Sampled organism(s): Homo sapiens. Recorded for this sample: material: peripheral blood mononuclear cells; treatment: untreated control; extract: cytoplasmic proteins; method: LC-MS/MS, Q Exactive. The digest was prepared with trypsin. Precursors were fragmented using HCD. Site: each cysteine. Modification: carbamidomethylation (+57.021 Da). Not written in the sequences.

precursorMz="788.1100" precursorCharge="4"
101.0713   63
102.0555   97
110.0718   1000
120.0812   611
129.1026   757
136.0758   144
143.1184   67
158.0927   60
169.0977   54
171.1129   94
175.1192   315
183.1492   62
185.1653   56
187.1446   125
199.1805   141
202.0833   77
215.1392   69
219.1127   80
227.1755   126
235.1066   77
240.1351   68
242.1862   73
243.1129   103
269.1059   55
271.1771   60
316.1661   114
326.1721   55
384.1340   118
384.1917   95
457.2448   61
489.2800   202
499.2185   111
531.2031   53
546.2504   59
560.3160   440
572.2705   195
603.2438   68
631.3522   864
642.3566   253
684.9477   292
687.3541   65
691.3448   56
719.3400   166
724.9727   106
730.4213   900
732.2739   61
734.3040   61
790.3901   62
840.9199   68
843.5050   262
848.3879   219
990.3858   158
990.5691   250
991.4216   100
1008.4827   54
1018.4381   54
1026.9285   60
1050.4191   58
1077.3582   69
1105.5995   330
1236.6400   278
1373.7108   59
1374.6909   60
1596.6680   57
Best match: [Carbamyl]-M[Oxidation]YPIDFEKDDDSNFHMDFIVAASNLR (fairly confident)
PTMs: carbamylation on the N-terminus and oxidation on M1
Chemical formula: C138H201N35O46S2
Matched intensity: 59%
Bonds covered: 10 of 25
Organism: Homo sapiens
Assignments: {"E immonium": 102.0555, "H immonium": 110.0718, "F immonium": 120.0812, "Y immonium": 136.0758, "int(VA-CO)": 143.1184, "y_1-NH3": 158.0927, "int(VA)": 171.1129, "y_1": 175.1192, "int(SN)": 202.0833, "int(HM)": 269.1059, "y_2-NH3": 271.1771, "int(PID)": 326.1721, "int(HMD)": 384.1340, "y_4": 489.2800, "int(FHMD)": 531.2031, "y_5": 560.3160, "y_6": 631.3522, "y_12++": 687.3541, "y_7": 730.4213, "y_8": 843.5050, "y_9": 990.5691, "y_10": 1105.5995, "y_11": 1236.6400, "y_12": 1373.7108}